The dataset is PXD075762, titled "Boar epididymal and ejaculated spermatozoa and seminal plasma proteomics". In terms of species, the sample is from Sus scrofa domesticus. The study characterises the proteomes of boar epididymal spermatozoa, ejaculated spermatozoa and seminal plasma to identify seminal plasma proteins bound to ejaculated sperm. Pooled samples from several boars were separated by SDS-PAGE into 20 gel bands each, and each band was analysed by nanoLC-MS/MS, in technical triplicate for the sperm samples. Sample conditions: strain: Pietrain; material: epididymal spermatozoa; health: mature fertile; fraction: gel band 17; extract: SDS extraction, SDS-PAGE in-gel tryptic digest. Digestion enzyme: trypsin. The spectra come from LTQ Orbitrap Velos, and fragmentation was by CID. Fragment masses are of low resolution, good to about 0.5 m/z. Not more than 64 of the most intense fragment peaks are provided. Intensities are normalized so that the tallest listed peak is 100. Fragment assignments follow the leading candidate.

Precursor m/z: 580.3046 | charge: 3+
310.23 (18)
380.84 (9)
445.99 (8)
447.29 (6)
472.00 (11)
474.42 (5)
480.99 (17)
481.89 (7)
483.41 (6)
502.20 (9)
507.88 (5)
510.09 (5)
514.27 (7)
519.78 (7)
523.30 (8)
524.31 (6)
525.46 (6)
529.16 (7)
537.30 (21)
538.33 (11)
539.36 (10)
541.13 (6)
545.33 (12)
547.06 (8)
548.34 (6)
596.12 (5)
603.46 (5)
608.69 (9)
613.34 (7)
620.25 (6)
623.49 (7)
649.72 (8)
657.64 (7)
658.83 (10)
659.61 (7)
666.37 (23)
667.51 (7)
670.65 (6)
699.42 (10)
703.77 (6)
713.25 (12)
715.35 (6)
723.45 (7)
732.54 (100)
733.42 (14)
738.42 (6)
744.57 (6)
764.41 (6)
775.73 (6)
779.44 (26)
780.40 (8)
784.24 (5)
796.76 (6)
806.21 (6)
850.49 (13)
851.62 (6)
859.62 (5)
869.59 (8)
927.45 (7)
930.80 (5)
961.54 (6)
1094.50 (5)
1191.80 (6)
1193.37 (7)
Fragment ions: 310.23 is y2 +YK, 537.30 is y4 +NI, 666.37 is y5 +E, 779.44 is y6 +L, 850.49 is y7 +A, 1094.50 is y9 +DE, 732.54 is y13^2, 548.34 is b5, 380.84 is b7^2 +PD, 480.99 is b9^2 +EA, 658.83 is b12^2 +LEN, 715.35 is b13^2 +I, 961.54 is y8-18, 472.00 is b9-18^2, 667.51 is y5 isotope, 780.40 is y6 isotope, 851.62 is y7 isotope
Shortlist:
#1 FKGKSPDEALENIYK [0.99]
Monoisotopic mass: 1737.8938 Da; Cleavages seen: 10 of 14; Measured neutral mass: 1737.892 Da; Order taken from the database: F1-K2, G3-S5, Y14-K15